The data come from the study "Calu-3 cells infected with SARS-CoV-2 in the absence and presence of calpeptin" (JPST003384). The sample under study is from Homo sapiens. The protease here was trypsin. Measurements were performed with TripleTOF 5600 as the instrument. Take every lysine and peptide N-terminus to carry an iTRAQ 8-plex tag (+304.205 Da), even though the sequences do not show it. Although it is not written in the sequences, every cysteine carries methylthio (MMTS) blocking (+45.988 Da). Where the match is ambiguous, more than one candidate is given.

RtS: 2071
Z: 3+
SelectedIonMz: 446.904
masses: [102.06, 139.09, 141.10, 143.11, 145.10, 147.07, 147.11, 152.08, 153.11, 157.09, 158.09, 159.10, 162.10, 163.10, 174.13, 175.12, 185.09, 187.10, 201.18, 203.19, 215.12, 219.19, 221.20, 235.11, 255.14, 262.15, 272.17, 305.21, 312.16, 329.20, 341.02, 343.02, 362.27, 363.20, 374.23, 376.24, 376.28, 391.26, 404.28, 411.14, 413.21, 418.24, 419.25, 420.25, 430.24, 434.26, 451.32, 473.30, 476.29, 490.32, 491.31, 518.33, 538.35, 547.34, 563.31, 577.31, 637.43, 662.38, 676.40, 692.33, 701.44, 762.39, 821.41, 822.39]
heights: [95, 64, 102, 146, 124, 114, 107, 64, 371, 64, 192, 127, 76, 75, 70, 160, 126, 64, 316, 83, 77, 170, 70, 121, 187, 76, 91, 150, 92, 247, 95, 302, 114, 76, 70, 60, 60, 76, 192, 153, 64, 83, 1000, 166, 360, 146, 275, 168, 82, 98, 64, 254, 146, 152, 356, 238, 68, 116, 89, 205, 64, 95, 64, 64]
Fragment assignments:
  102.06 immonium E
  175.12 y1
  255.14 y2-NH3
  272.17 y2
  312.16 y3-NH3
  329.20 y3
  391.26 a1
  413.21 y4-NH3
  419.25 b1
  430.24 y4
  518.33 b2
  577.31 y5
  692.33 y6
  762.39 b4
Call: NVEDFTGPR
Assignment confidence: 0.99
Mods: only the fixed ones | Chemical formula: C51[13C]7H91N16[15N]O19 | Intensity explained: 34% | Backbone bonds with an ion: 8 of 8 | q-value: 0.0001 | Protein match: Signal peptidase complex subunit 3 (SPCS3, P61009) | Protein positions: 50-58 | Organism: Homo sapiens | Precursor neutral mass: 1337.690 Da